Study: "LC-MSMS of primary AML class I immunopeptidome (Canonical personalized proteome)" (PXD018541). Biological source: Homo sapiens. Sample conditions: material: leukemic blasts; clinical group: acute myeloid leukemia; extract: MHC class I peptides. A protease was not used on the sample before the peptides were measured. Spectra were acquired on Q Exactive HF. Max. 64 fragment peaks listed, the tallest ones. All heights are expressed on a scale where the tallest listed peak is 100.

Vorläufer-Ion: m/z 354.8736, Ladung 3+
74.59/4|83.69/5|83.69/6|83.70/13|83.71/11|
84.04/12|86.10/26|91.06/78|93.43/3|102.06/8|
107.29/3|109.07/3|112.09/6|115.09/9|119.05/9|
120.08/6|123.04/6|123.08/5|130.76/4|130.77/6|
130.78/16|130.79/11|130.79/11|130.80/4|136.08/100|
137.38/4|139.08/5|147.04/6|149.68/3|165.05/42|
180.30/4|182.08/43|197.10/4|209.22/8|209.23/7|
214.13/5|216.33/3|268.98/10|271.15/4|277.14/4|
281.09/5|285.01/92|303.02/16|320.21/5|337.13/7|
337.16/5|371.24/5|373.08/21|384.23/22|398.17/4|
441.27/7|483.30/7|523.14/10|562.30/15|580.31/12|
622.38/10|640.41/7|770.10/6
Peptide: GRGLVRLEY, 99%
PTMs: none
Formula: C47H79N15O13
Monoisotopic mass: 1061.5982 Da
Precursor mass error: +0.7 ppm
Bonds covered: 6 of 8
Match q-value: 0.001
Species: Homo sapiens
Neutral mass: 1061.599 Da
Ions assigned: 84.04 immonium E-18, 86.10 immonium L/I, 102.06 immonium E, 112.09 immonium R-17, 136.08 immonium Y, 182.08 y1, 197.10 b2-17, 214.13 b2, 271.15 b3, 320.21 b6^2, 384.23 b4, 441.27 b8^2, 483.30 b5, 562.30 y4-18, 580.31 y4, 622.38 b6-17